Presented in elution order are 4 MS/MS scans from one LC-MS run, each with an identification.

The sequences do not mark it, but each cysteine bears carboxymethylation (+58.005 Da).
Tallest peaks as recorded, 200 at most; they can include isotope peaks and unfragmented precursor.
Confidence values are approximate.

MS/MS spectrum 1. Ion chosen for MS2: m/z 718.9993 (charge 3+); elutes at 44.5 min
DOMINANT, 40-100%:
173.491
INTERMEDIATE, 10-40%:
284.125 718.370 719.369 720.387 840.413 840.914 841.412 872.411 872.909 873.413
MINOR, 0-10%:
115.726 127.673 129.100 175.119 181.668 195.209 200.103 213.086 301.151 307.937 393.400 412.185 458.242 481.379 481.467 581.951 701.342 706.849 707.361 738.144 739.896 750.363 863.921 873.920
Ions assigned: y1 +R 175.119, y4 +PAD 458.242, y14^2+ 706.849, y15^2+ +S 750.363, y17^2+ +PM(+15.99) 872.411, b2 +DP 213.086, b3 +A 284.125, b4 +Q 412.185, y17-CH4SO^2+ 840.413, ATQ internal 301.151, y17-CH4SO^2+ iso1 840.914, y17-CH4SO^2+ iso2 841.412, y17^2+ iso1 872.909, y17^2+ iso2 873.413, y17^2+ iso3 873.920
Leading candidate: DPAQPM(+15.99)SPGEATQSGARPADR 90%

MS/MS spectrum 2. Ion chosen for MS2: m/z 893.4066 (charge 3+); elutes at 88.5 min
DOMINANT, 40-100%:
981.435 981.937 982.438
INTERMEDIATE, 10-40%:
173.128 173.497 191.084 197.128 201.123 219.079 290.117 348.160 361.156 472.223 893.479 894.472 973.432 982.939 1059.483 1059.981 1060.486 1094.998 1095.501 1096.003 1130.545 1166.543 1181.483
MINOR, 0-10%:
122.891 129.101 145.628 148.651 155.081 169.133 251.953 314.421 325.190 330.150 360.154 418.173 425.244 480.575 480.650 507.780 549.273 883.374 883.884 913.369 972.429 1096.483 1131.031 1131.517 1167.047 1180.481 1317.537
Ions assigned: y4 549.273, y10 1180.481, y11 +H 1317.537, y15^2+ 883.374, y17^2+ +PV 981.435, y19^2+ +GV 1059.483, y20^2+ +A 1094.998, b2 +SI 201.123, b3 +M(+15.99) 348.160, y1-H2O 129.101, y17-H2O^2+ 972.429, b3-H2O 330.150, b5-H2O 472.223, a2 173.128, VP-CO internal 169.133, M(+15.99)A-CO internal 191.084, VP internal 197.128, M(+15.99)A internal 219.079, M(+15.99)AA internal 290.117, AGVP internal 325.190, M(+15.99)AAA internal 361.156, PVVE internal 425.244, y17^2+ iso1 981.937, y17^2+ iso2 982.438, y17^2+ iso3 982.939, y19^2+ iso1 1059.981, y19^2+ iso2 1060.486, y20^2+ iso1 1095.501, y20^2+ iso2 1096.003, y10 iso1 1181.483
Leading candidate: SIM(+15.99)AAAGVPVVEGYHGEDQSDQCLK 90%

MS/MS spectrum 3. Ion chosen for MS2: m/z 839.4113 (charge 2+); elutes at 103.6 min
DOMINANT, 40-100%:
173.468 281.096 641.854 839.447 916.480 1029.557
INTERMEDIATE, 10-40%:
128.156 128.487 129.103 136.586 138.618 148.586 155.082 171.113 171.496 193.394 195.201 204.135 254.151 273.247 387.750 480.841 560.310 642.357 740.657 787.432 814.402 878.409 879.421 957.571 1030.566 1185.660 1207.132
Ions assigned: y2 +GK 204.135, y5 +EVQ 560.310, y7 +VQ 787.432, y8 +E 916.480, y9 +I 1029.557, y11 +GV 1185.660, y12^2+ +P 641.854, y1-H2O 129.103, a2 281.096, PGV internal 254.151, y12^2+ iso1 642.357, y9 iso1 1030.566
Leading candidate: CFSPGVIEVQEVQGK 99%

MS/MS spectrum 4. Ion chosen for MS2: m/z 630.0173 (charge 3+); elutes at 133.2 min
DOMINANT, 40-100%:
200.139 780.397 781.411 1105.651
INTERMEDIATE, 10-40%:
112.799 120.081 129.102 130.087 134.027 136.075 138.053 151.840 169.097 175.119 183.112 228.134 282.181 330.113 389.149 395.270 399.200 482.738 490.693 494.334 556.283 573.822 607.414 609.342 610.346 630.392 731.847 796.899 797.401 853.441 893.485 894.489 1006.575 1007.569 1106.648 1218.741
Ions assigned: y3 +HDK 399.200, y5 +PI 609.342, y7 +GN 780.397, y8 +L 893.485, y9 +I 1006.575, y10 +V 1105.651, y11 +I 1218.741, b2 +NL 228.134, b3 +C 389.149, y1-H2O 129.102, y1-NH3 130.087, a2 200.139, PA internal 169.097, PAL internal 282.181, CPA internal 330.113, PALI internal 395.270, PALIV internal 494.334, y5 iso1 610.346, y8 iso1 894.489, y10 iso1 1106.648
Leading candidate: NLCPALIVILGNPIHDK 99%

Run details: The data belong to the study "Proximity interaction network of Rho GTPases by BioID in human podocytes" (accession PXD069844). Organism of origin: Homo sapiens. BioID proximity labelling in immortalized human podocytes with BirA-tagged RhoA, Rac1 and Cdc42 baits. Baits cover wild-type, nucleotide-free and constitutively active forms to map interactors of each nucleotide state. Doxycycline-induced BirA-Rho GTPase, 50 uM biotin 16 h, RIPA lysis, streptavidin pulldown, gel stacking band, trypsin digestion, nanoLC 3 h gradient, Orbitrap Fusion HCD, Mascot search. Sample details: material: immortalized podocytes, streptavidin pulldown. Enzyme: trypsin. Instrument for these spectra: Orbitrap Fusion.